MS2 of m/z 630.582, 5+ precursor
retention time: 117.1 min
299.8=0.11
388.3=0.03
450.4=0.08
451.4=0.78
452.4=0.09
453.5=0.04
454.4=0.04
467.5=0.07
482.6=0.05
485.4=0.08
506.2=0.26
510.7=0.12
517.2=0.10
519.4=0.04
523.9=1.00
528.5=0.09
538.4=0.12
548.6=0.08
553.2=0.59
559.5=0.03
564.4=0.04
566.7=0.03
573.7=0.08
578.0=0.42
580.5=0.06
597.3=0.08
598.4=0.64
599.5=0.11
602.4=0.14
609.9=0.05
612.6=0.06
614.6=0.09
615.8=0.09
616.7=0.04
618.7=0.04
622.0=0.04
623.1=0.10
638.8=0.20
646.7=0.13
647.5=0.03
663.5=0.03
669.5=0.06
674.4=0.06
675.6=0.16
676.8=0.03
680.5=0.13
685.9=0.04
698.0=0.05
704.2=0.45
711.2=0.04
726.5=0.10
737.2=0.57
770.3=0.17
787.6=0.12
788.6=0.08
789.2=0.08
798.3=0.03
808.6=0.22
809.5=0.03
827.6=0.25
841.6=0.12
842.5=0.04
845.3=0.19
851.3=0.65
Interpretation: [+304.2071]-IGK[+304.2071]PAPDFK[+304.2071]ATAVVDGAFK[+304.2071]
Confidence: 99%
Runners-up: none
Modifications: a TMTpro tag on the N-terminus, a TMTpro tag on K3, a TMTpro tag on K9 and a TMTpro tag on K19; Elemental formula: C122[13C]28H242N26[15N]8O37; Theoretical neutral mass: 3147.8802 Da; Intensity explained: 40%; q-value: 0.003; Source protein: Peroxiredoxin-2 (PRDX2, P32119); Residues: 8-26; Species: Homo sapiens; Measured neutral mass: 3147.874 Da
Ions assigned: 451.4 y1; 598.4 y2; 299.8 y2 2+; 669.5 y3; 726.5 y4; 841.6 y5; 538.4 b5 2+; 704.2 b12 3+; 737.2 b13 3+; 770.3 b14 3+; 851.3 b17 3+; 452.4 y1 iso1; 599.5 y2 iso1; 842.5 y5 iso1

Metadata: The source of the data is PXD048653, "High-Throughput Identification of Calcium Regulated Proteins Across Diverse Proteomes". Sampled organism(s): Homo sapiens. Experimental condition: strain: HEK293T; material: cell lysate, soluble fraction after heating; treatment: thermal gradient 42-62 °C (PISA); fraction: 3. The digestion used trypsin. The instrument in this experiment was Orbitrap Eclipse; ions were fragmented by CID. MS2 resolution: low (0.5 m/z tolerance).